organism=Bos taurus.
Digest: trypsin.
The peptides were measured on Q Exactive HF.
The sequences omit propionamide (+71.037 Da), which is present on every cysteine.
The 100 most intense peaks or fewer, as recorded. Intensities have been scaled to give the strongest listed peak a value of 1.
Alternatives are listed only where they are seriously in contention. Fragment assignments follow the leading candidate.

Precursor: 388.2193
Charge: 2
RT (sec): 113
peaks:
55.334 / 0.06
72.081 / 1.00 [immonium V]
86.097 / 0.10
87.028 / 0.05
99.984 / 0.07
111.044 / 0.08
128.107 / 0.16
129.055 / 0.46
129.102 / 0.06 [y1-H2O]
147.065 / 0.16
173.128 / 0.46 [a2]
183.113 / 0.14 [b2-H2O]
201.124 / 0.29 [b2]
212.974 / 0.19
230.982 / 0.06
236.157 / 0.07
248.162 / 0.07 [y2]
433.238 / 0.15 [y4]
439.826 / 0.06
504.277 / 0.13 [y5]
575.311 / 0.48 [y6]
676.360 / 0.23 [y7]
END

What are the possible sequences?
1. VTAAGQTK: 99%

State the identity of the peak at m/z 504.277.
m/z 504.277 = y5; the last 5 residues (AGQTK), charge 1+.